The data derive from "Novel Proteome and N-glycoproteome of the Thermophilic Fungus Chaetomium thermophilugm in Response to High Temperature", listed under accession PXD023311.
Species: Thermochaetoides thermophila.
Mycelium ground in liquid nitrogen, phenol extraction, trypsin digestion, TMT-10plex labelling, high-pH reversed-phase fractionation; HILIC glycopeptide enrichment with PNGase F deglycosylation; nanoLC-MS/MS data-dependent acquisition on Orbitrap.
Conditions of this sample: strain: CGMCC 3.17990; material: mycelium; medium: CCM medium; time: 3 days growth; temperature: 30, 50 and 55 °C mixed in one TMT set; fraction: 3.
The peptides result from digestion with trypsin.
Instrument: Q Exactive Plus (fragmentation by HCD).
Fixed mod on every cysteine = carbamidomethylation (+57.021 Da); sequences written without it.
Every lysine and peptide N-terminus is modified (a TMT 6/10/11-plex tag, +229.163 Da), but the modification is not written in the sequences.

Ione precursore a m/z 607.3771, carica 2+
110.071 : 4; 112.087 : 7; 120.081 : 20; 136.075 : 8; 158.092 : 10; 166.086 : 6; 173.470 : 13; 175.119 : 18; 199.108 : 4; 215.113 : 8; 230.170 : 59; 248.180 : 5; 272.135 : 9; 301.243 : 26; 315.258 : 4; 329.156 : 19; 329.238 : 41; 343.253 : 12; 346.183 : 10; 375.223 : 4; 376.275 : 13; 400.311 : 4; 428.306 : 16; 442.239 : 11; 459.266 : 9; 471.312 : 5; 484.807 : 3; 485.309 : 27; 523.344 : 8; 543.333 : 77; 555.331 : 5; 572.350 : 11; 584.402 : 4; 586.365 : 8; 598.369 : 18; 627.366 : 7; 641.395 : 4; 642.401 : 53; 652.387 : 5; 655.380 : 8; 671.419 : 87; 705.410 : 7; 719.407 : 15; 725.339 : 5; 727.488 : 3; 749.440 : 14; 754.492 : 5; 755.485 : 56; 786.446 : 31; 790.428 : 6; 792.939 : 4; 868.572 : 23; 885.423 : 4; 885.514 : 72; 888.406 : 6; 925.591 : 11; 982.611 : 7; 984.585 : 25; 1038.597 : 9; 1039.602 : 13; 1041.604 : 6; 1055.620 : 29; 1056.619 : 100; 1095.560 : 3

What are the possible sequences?
VVDVILGGGR
Posterior probability: 0.99

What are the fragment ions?
y1 (175.12) | y4 (346.18) | y5 (459.27) | y6 (572.35) | y7 (671.42) | y8 (786.45) | y9 (885.51) | b1 (329.24) | b2 (428.31) | b3 (543.33) | b4 (642.40) | b5 (755.49) | b6 (868.57) | b7 (925.59) | b8 (982.61) | y1-17 (158.09) | y2-17 (215.11) | y3-17 (272.14) | y4-17 (329.16) | y5-17 (442.24) | a1 (301.24) | a2 (400.31) | a5 (727.49) | prec-18^2+ (598.37) | R-17 immonium (112.09) | tag ion (230.17)

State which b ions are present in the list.
b1, b2, b3, b4, b5, b6, b7 and b8.